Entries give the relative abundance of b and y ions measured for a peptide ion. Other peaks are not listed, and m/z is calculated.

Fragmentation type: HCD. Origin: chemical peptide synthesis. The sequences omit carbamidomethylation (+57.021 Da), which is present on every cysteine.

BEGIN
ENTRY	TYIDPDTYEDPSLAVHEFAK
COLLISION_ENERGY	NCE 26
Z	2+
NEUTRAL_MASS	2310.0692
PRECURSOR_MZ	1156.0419
|Peak m/z|Int.|Annotation|
|---:|---:|---:|
|147.113|2|y1|
|218.150|2|y2|
|265.118|42|b2|
|365.218|7|y3|
|378.202|5|b3|
|493.229|19|b4|
|494.261|6|y4|
|631.320|19|y5|
|671.836|2|y12(2+)|
|705.309|5|b6|
|730.388|9|y6|
|801.425|9|y7|
|803.891|6|y14(2+)|
|806.357|9|b7|
|861.404|3|y15(2+)|
|909.931|100|y16(2+)|
|914.509|3|y8|
|967.444|25|y17(2+)|
|969.420|4|b8|
|1023.986|13|y18(2+)|
|1098.594|70|y10|
|1342.664|18|y12|
|1505.727|12|y13|
|1581.696|3|b14|
|1606.775|6|y14|
|1680.764|2|b15|
|1721.802|2|y15|
|1817.823|2|b16|
|1818.854|20|y16|
|1933.881|6|y17|
END

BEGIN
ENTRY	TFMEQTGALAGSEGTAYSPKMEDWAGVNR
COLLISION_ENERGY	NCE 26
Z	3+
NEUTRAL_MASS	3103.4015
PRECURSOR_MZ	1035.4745
|Peak m/z|Int.|Annotation|
|---:|---:|---:|
|175.119|6|y1|
|249.123|62|b2|
|289.162|5|y2|
|380.164|22|b3|
|445.252|9|y4|
|509.206|18|b4|
|516.289|5|y5|
|603.290|3|y10(2+)|
|637.265|10|b5|
|651.817|10|y11(2+)|
|695.333|9|y12(2+)|
|702.368|38|y6|
|738.313|11|b6|
|795.334|5|b7|
|812.383|6|y14(2+)|
|817.395|9|y7|
|866.371|12|b8|
|891.417|16|y16(2+)|
|946.438|9|y8|
|955.939|8|y17(2+)|
|979.455|9|b9|
|999.455|17|y18(2+)|
|1014.473|9|b20(2+)|
|1027.965|87|y19(2+)|
|1050.492|4|b10|
|1063.484|100|y20(2+)|
|1077.478|10|y9|
|1120.026|54|y21(2+)|
|1155.545|25|y22(2+)|
|1184.055|88|y23(2+)|
|1205.573|3|y10|
|1234.579|68|y24(2+)|
|1298.608|25|y25(2+)|
|1302.626|27|y11|
|1363.130|17|y26(2+)|
|1389.658|22|y12|
|1428.650|10|y27(2+)|
|1552.695|10|b16|
|1623.758|5|y14|
|1781.828|4|y16|
END

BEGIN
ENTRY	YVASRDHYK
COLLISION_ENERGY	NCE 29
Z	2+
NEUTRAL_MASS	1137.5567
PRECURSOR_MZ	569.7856
|Peak m/z|Int.|Annotation|
|---:|---:|---:|
|147.113|32|y1|
|263.139|31|b2|
|310.176|40|y2|
|415.201|36|b7(2+)|
|438.720|21|y7(2+)|
|447.235|30|y3|
|488.254|29|y8(2+)|
|496.733|40|b8(2+)|
|692.336|50|b6|
|805.395|15|y6|
|829.395|73|b7|
|876.432|100|y7|
|975.501|11|y8|
|992.458|34|b8|
END

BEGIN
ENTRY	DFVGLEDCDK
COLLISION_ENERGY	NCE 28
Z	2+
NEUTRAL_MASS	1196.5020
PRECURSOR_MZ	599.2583
|Peak m/z|Int.|Annotation|
|---:|---:|---:|
|147.113|2|y1|
|262.140|2|y2|
|263.103|67|b2|
|362.171|9|b3|
|390.166|2|y6(2+)|
|419.193|7|b4|
|422.170|6|y3|
|468.211|13|y8(2+)|
|532.277|2|b5|
|537.197|10|y4|
|666.240|21|y5|
|779.324|13|y6|
|836.345|100|y7|
|935.414|33|y8|
END

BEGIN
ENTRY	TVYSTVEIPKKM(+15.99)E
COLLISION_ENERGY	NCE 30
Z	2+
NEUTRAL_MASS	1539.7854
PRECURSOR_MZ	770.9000
|Peak m/z|Int.|Annotation|
|---:|---:|---:|
|148.060|7|y1|
|201.123|48|b2|
|295.096|9|y2|
|364.187|15|b3|
|423.191|12|y3|
|451.219|6|b4|
|495.270|3|y8(2+)|
|545.794|8|y9(2+)|
|551.286|5|y4|
|552.266|4|b5|
|589.310|13|y10(2+)|
|648.339|100|y5|
|651.335|4|b6|
|670.842|52|y11(2+)|
|720.376|2|y12(2+)|
|761.423|22|y6|
|780.377|8|b7|
|890.465|31|y7|
|893.461|2|b8|
|989.534|22|y8|
|1090.581|17|y9|
|1177.613|22|y10|
|1246.704|3|b11|
|1340.677|18|y11|
END

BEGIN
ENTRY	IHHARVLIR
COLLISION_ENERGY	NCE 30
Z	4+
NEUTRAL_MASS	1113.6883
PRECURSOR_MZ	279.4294
|Peak m/z|Int.|Annotation|
|---:|---:|---:|
|175.119|36|y1|
|251.150|3|b2|
|288.203|15|y2|
|288.856|11|y7(3+)|
|308.177|3|b5(2+)|
|328.732|4|y5(2+)|
|334.542|29|y8(3+)|
|357.712|4|b6(2+)|
|364.250|43|y6(2+)|
|401.287|12|y3|
|432.780|100|y7(2+)|
|500.355|14|y4|
END

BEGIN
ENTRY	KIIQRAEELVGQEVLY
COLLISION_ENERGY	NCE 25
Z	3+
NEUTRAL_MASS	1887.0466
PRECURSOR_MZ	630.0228
|Peak m/z|Int.|Annotation|
|---:|---:|---:|
|182.081|30|y1|
|295.165|26|y2|
|541.322|2|b9(2+)|
|590.856|11|b10(2+)|
|619.367|3|b11(2+)|
|683.396|17|b12(2+)|
|747.917|95|b13(2+)|
|797.452|100|b14(2+)|
|853.994|32|b15(2+)|
|1180.705|2|b10|
END

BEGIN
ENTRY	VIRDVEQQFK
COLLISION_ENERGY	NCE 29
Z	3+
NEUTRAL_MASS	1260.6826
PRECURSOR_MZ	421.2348
|Peak m/z|Int.|Annotation|
|---:|---:|---:|
|147.113|20|y1|
|213.160|5|b2|
|242.648|15|b4(2+)|
|294.181|20|y2|
|369.261|1|b3|
|420.732|5|b7(2+)|
|422.240|7|y3|
|484.288|29|b4|
|525.272|49|y8(2+)|
|550.298|18|y4|
|581.814|100|y9(2+)|
|583.356|28|b5|
|679.341|12|y5|
|778.409|2|y6|
|840.457|3|b7|
|893.436|2|y7|
|968.516|1|b8|
END

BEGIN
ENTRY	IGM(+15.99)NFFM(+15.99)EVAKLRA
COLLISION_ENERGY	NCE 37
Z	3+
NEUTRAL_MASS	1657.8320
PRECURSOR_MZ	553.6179
|Peak m/z|Int.|Annotation|
|---:|---:|---:|
|171.113|27|b2|
|246.156|17|y2|
|279.690|6|y5(2+)|
|318.148|10|b3|
|329.224|6|y6(2+)|
|359.240|30|y3|
|393.745|4|y7(2+)|
|432.191|4|b4|
|467.263|23|y8(2+)|
|487.335|42|y4|
|540.797|40|y9(2+)|
|558.372|100|y5|
|614.331|17|y10(2+)|
|657.441|45|y6|
|671.353|18|y11(2+)|
|744.871|4|y12(2+)|
|773.381|8|y13(2+)|
|786.483|65|y7|
|933.519|30|y8|
|1080.587|26|y9|
|1227.655|5|y10|
END

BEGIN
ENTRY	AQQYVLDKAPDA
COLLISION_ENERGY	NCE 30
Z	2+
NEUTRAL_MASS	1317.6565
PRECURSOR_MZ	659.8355
|Peak m/z|Int.|Annotation|
|---:|---:|---:|
|200.103|72|b2|
|205.082|5|y2|
|302.135|100|y3|
|328.162|57|b3|
|373.172|20|y4|
|491.225|28|b4|
|501.267|22|y5|
|560.288|6|y10(2+)|
|590.293|15|b5|
|615.312|9|b11(2+)|
|616.294|36|y6|
|703.377|5|b6|
|729.378|50|y7|
|828.446|29|y8|
|991.509|26|y9|
|1017.536|35|b9|
|1119.568|17|y10|
END

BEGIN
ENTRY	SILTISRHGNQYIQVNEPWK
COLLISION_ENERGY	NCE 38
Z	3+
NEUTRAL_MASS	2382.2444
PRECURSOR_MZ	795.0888
|Peak m/z|Int.|Annotation|
|---:|---:|---:|
|147.113|20|y1|
|201.123|87|b2|
|314.207|11|b3|
|333.192|36|y2|
|415.255|5|b4|
|430.245|100|y3|
|483.280|3|b9(2+)|
|559.287|11|y4|
|604.331|20|b11(2+)|
|673.330|20|y5|
|685.862|17|b12(2+)|
|742.404|5|b13(2+)|
|771.472|6|b7|
|772.399|16|y6|
|806.434|6|b14(2+)|
|900.457|15|y7|
|928.464|21|y15(2+)|
|985.006|6|y16(2+)|
|1013.541|16|y8|
|1035.529|17|y17(2+)|
|1092.071|14|y18(2+)|
|1483.802|4|b13|
END